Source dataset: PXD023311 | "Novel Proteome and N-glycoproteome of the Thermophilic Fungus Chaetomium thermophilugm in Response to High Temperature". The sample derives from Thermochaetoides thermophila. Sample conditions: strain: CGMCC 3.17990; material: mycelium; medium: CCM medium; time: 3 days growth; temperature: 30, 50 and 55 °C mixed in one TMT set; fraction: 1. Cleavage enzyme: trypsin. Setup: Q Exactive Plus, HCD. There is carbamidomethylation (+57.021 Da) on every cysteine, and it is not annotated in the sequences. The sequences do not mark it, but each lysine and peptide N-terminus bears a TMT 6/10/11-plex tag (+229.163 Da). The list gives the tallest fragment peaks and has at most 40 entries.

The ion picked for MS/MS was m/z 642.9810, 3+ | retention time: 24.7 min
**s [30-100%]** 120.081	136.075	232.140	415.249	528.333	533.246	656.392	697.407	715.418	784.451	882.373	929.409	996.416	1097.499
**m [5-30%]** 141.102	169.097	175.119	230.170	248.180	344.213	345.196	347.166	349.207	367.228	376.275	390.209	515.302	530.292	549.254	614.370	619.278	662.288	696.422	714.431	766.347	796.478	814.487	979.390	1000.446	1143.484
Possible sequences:
- NAIQQFNGYEWN[Deamidated]GR [99%]
Modifications: deamidation on N12; Elemental formula: C83[13C]4H124N23[15N]O26; Calculated mass: 1925.9223 Da; Mass error: -0.6 ppm; Matched intensity: 57%; Backbone bonds with an ion: 12 of 13; Protein: RRM domain-containing protein (CTHT_0048550, G0SB16); Residues: 418-431; Taxon: Chaetomium thermophilum; Observed mass: 1925.921 Da; Residues whose order the peaks leave open: G8-Y9
Assigned peaks: {"175.119": "y1", "232.140": "y2", "347.166": "y3", "533.246": "y4", "662.288": "y5", "882.373": "y7", "996.416": "y8", "1143.484": "y9", "344.213": "b1", "415.249": "b2", "528.333": "b3", "656.392": "b4", "784.451": "b5", "979.390": "y8-17", "120.081": "immonium F", "136.075": "immonium Y", "230.170": "tag ion"}